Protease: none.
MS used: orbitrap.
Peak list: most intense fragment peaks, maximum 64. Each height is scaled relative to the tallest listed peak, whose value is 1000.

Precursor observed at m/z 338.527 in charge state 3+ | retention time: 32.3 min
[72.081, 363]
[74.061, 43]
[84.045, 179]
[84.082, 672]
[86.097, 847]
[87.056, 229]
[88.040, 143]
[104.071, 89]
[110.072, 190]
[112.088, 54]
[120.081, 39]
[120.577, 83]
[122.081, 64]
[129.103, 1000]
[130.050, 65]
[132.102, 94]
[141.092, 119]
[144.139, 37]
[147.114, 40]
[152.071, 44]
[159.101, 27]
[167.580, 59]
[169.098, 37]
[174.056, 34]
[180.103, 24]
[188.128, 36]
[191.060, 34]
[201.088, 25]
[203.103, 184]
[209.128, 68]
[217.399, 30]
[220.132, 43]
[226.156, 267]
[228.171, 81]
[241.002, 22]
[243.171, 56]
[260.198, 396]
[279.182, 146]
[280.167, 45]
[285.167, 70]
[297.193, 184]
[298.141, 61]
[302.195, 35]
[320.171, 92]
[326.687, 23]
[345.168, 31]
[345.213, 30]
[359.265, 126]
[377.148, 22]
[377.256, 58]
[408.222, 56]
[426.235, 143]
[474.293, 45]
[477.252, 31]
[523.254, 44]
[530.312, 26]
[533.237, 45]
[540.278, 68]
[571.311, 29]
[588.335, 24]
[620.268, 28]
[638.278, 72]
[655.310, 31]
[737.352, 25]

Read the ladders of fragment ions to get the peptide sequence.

The precursor at m/z 338.527 with charge 3+ has a neutral mass of 1012.559 Da.

y-ion ladder, read starting at the C-terminus, from H2O plus a proton (19.018):
y1 132.102: +113.084 = L/I
y2 260.198: +128.096 = K
y3 359.265: +99.067 = V
y4 474.293: +115.028 = D
y5 588.335: +114.042 = N
Delta mass, final y ion to intact peptide (MH+): 425.23 = an unresolved gap

The b-ion series, read from the N-terminus, with a start of 1.007 (one proton):
b2 226.156: +225.149 = possibly K + P (order not shown)
b3 297.193: +71.037 = A
b4 426.235: +129.042 = E
b5 540.278: +114.043 = N
b6 655.310: +115.032 = D
MH+ less water exceeds the last b ion by 340.25, corresponding to an unresolved gap

Together the steps give {225.149}AENDVKL, with each open stretch written as its mass. L stands for leucine or isoleucine, which have the same mass.

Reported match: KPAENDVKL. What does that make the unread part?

225.149 = KP (calculated 225.148)
Calculated mass 1012.555 Da; observed 1012.559 Da.

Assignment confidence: almost certain, 99%
Peak labels:
  72.081 V immonium
  84.045 E-18 immonium
  84.082 K-17 immonium
  86.097 L/I immonium
  87.056 N immonium
  88.040 D immonium
  132.102 y1
  169.098 internal PA
  201.088 internal AE
  209.128 b2-17
  226.156 b2
  228.171 internal VK
  243.171 y2-17
  260.198 y2
  279.182 b3-18
  280.167 b3-17
  297.193 b3
  298.141 internal PAE
  359.265 y3
  408.222 b4-18
  426.235 b4
  474.293 y4
  523.254 b5-17
  540.278 b5
  571.311 y5-17
  588.335 y5
  638.278 b6-17
  655.310 b6
  737.352 b7-17